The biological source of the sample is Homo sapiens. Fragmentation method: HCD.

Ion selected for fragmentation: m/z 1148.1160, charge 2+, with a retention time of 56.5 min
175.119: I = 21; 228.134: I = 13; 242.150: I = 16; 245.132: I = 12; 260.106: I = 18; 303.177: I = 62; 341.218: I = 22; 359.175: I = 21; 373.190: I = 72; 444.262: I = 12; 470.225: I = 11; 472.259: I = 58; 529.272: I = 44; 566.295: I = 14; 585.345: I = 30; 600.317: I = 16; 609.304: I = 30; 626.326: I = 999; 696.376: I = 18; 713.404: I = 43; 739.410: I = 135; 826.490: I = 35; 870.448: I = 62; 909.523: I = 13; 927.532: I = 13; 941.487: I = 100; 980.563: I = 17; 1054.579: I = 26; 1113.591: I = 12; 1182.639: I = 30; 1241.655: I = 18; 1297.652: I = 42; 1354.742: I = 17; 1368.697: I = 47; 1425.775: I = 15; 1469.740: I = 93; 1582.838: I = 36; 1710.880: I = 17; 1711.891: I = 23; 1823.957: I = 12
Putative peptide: IMQVLQLTADQIAMLPPEQR
Match probability: 0.99
Mods: none | Formula: C100H171N27O30S2 | Intensity explained: 98% | Cleavages seen: 17 of 19 | Observed mass: 2294.217 Da
Ion assignments: 175.12 y1; 303.18 y2; 529.27 y4; 626.33 y5; 739.41 y6; 870.45 y7; 941.49 y8; 1054.58 y9; 1182.64 y10; 1297.65 y11; 1368.70 y12; 1469.74 y13; 1582.84 y14; 1710.88 y15; 1823.96 y16; 245.13 b2; 373.19 b3; 472.26 b4; 585.35 b5; 713.40 b6; 826.49 b7; 927.53 b8; 1113.59 b10; 1241.66 b11; 1354.74 b12; 1425.78 b13; 609.30 y5-NH3; 696.38 b6-NH3; 909.52 b8-H2O; 980.56 b9-H2O; 444.26 a4; 228.13 int QV; 242.15 int LQ; 260.11 int MQ; 341.22 int QVL; 359.18 int MQV; 1711.89 y15 13C